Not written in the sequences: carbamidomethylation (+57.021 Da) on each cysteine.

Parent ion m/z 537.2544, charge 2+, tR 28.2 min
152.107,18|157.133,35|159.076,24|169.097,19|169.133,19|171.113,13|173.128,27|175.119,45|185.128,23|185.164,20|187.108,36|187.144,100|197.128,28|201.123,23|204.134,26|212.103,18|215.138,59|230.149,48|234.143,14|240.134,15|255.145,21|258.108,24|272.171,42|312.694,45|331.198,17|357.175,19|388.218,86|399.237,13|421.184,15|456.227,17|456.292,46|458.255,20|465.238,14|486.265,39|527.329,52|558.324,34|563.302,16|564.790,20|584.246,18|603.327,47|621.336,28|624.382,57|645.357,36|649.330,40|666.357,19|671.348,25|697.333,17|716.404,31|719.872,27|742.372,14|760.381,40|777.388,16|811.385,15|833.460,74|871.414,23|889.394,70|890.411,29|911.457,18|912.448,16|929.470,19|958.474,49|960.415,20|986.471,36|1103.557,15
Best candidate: LASNDDWPR
Certainty: probable, 90%
Precursor mass error: +0.4 ppm; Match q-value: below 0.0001; Protein's organism: Phaeodactylum tricornutum; Measured neutral mass: 1072.494 Da; Order not shown by the fragments: S3-D6
What each peak is:
mz,ion
175.119,y1
272.171,y2
458.255,y3
960.415,y8
185.128,b2
255.145,y2-NH3
157.133,a2

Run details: Taxonomy: Phaeodactylum tricornutum. For digestion, trypsin was used. Spectra from Q Exactive Plus.